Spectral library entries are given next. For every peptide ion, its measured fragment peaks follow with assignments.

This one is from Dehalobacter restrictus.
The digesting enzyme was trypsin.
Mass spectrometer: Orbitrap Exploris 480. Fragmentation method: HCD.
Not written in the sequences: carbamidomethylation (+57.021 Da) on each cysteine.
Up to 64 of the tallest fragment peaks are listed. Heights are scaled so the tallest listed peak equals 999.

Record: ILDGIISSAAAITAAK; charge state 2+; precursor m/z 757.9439
110.071 111
120.081 328
129.102 361 y_1-H2O
130.086 63 y_1-NH3
136.076 170
143.118 76
147.113 156 y_1
159.092 107
173.128 84
175.119 129
177.102 65
183.149 212
187.072 81
199.181 710 a_2
200.139 80 y_2-H2O
201.124 134 y_2-NH3
211.144 119
215.103 63
218.150 80 y_2
227.176 328 b_2
229.118 78 LD internal
245.114 158
258.145 137
263.070 66
267.244 73
284.197 92 GII internal
286.140 646 LDG internal
289.187 84 y_3
295.238 123
320.091 76
342.202 155 b_3
353.219 114
370.173 70
371.229 254 a_4
381.217 74 b_4-H2O
388.183 139
390.235 322 y_4
391.165 65
399.224 790 b_4
467.284 64
484.313 365 a_5
501.266 149
503.319 152 y_5
512.308 208 b_5
551.293 225
574.356 135 y_6
645.394 172 y_7
655.343 75
680.335 191
716.432 147 y_8
777.337 84
789.417 63
793.421 73
803.462 301 y_9
880.444 227
890.494 905 y_10
1003.578 999 y_11
1005.450 83
1006.453 97
1098.655 84 y_12-H2O
1105.516 75
1116.664 74 y_12
1173.684 138 y_13
1288.712 341 y_14
Est. probability: 99%

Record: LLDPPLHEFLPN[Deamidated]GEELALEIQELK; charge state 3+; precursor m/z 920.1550
120.081 109 Imm-F
129.102 43 y_1-H2O
130.065 47
136.076 273
147.113 64 y_1
173.129 47
175.119 82
199.181 145 a_2
201.124 39
227.176 104 b_2
233.165 94
242.150 57
256.145 48
260.198 67 y_2
261.160 92
268.167 46
272.173 108
284.140 92
342.203 77 b_3
371.192 52 EIQ internal
376.161 41
389.240 44 y_3
391.719 208
399.152 51 PN[Deamidated]GE internal
400.230 137
433.245 208
444.224 54
461.253 50
473.251 38
489.245 42
499.298 143
511.267 46
517.299 50 y_4
528.193 70 PN[Deamidated]GEE internal
574.299 46 PPLHE internal
630.381 69 y_5
681.322 54
685.380 116
721.366 57 PPLHEF internal
759.425 115 y_6
773.887 42
779.377 43
782.431 999
792.415 82 y_14++
792.905 93
806.456 41
834.452 231
872.510 145 y_7
903.397 87
912.999 49
943.545 184 y_8
945.489 230
949.478 55
1056.630 59 y_9
1058.576 92
1062.563 88 b_9
1175.644 193 b_10
1179.534 50
1185.537 110
1209.144 73 y_21++
1278.600 39
1332.674 77
1431.753 72
1462.693 150
Est. probability: 90%